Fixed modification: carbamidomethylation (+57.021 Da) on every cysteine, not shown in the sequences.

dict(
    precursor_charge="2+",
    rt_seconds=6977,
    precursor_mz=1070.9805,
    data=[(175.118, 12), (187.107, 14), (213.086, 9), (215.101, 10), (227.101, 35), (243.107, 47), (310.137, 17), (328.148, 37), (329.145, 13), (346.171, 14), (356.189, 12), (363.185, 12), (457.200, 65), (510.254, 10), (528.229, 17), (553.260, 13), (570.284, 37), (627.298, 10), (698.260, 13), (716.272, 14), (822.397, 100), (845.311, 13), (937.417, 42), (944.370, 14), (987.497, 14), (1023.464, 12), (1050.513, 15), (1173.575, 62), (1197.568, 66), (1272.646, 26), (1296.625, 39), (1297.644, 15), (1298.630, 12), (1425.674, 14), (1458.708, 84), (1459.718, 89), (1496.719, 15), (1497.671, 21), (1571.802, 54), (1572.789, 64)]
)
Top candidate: DSDPETAEVFLDPNTFSKE (99%)
Theoretical neutral mass: 2139.9484 Da
Matched intensity: 38%
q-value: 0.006
Measured neutral mass: 2139.946 Da
Termini: one end was not made by the enzyme
Peak assignments: internal-PET-H2O = 310.137, internal-PET = 328.148, y3 = 363.185, y4 = 510.254, internal-PETAE = 528.229, internal-PETAEV = 627.298, b7-H2O = 698.260, b7 = 716.272, y7 = 822.397, b8 = 845.311, y8 = 937.417, b9 = 944.370, y9 = 1050.513, y10 = 1197.568, y11 = 1296.625, y12 = 1425.674, y13 = 1496.719

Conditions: Peptides were produced with trypsin as the protease. The data come from Q Exactive.